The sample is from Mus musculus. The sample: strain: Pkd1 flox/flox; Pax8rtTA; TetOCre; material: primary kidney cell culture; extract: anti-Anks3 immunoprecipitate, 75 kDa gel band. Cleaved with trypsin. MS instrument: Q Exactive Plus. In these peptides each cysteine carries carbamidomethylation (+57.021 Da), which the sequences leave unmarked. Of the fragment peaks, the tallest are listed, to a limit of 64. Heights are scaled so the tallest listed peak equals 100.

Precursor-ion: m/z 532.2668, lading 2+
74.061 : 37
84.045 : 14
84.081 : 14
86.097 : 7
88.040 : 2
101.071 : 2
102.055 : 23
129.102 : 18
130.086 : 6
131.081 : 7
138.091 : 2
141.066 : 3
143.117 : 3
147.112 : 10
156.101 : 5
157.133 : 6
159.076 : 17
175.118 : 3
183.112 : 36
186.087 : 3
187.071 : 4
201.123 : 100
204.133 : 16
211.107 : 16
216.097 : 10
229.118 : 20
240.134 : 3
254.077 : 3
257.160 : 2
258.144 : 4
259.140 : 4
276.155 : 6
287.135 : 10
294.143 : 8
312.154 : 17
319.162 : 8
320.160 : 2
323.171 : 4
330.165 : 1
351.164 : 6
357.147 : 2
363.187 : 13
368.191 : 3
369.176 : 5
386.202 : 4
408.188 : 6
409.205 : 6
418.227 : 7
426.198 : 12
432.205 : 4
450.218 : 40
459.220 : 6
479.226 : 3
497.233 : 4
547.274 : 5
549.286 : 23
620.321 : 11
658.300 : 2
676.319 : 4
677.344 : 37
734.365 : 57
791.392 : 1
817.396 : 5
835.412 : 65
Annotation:
mz,ion
147.112,y1
276.155,y2
363.187,y3
450.218,y4
549.286,y5
620.321,y6
677.344,y7
734.365,y8
835.412,y9
229.118,b2
330.165,b3
129.102,y1-18
130.086,y1-17
258.144,y2-18
432.205,y4-18
817.396,y9-18
409.205,y9-18^2+
211.107,b2-18
312.154,b3-18
369.176,b4-18
426.198,b5-18
497.233,b6-18
102.055,a1
201.123,a2
131.081,int. TG-28
141.066,int. TG-18
159.076,int. TG
186.087,int. GGA
216.097,int. TGG
287.135,int. TGGA
74.061,T immonium
84.045,E-18 immonium
84.081,K-17 immonium
Match: EVTGGAVSSEK
Estimated confidence: 99%
Calculated mass: 1062.5193 Da
Mass error: -0.3 ppm
Protein match: Conserved oligomeric Golgi complex subunit 2 (Cog2, Q921L5)
Location: 292-302
Organism: Mus musculus
Observed mass: 1062.519 Da
Order not shown by the fragments: E1-V2